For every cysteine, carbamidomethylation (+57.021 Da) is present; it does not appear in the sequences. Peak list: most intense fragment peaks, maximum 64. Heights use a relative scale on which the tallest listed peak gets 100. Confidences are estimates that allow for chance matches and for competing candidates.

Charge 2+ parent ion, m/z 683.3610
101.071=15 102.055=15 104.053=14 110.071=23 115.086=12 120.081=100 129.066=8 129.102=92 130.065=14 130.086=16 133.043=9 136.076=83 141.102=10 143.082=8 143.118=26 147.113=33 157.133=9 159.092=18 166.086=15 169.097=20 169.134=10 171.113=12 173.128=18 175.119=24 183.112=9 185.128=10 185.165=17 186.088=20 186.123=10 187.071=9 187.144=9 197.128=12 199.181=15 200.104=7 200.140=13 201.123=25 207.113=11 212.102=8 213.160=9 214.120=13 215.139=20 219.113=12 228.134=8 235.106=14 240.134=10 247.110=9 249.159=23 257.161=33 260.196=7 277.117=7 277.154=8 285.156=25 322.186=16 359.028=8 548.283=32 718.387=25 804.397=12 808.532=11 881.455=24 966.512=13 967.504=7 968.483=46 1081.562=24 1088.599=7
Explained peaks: 120.08 is imm F; 136.08 is imm Y; 968.48 is y8; 257.16 is a4; 548.28 is y4; 718.39 is y6; 285.16 is b4; 175.12 is y1; 1081.56 is y9; 881.46 is y7; 186.09 is b3; 322.19 is y2; 102.06 is imm E; 101.07 is a2; 214.12 is int. GGV; 129.07 is b2
Proposed peptide: AGGVLSYGIPEFR
Est. probability: 0.99
Elemental formula: C63H96N16O18; Error: -1.0 ppm; Explained intensity: 42%; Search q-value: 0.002

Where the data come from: Protease used: trypsin.